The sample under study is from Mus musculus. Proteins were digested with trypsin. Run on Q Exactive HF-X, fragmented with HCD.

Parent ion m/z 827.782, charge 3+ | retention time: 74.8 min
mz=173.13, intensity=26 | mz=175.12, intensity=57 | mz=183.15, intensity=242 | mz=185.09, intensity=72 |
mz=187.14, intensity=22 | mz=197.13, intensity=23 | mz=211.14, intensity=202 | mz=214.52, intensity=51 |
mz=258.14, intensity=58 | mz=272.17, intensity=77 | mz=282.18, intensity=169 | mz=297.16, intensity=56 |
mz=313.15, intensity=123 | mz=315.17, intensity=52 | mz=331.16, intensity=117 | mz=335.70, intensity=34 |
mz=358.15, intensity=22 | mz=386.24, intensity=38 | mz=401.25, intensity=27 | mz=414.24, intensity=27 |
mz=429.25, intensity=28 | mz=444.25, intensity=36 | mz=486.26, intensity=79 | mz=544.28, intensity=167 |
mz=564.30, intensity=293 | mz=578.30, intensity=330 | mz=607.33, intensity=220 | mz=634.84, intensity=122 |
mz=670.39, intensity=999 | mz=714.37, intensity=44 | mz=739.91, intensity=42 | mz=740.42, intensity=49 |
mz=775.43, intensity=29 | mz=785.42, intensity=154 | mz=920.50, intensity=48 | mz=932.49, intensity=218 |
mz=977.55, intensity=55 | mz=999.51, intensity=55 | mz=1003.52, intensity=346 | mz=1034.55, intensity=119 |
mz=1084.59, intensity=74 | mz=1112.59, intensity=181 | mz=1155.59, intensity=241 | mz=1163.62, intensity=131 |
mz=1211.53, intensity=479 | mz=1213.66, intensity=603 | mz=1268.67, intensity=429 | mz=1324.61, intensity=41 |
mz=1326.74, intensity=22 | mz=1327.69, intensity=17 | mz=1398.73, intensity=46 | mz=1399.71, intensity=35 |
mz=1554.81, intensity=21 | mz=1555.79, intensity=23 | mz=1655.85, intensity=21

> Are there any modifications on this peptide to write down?
No, none to report.

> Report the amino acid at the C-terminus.
Arginine, symbol R.

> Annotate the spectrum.
mz,ion
175.12,y1+
183.15,internal IP-CO
211.14,internal IP
258.14,b3+
272.17,y2+
282.18,internal PLA
297.16,b4-H2O+
315.17,b4+
335.70,y6++
386.24,a5+
414.24,b5+
429.25,internal PLAF
544.28,internal PLAFD
578.30,b11++
607.33,y11++
634.84,b12++
670.39,y6+
739.91,b14++
775.43,b15++
785.42,y7+
920.50,y16++
932.49,y8+
1003.52,y9+
1034.55,y18++
1112.59,y20++
1155.59,b11+
1213.66,y11+
1268.67,b12+
1326.74,y12+

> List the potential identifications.
GVTGVDLYRGHIPLAFDPTSIPR
Confidence: confident
Next best: nothing close
Likely also present: TTQIPQWCVEYMR/2 at m/z 827.89, with b3+ 331.16, b4+ 444.25, y9+ 1211.53, y10+ 1324.61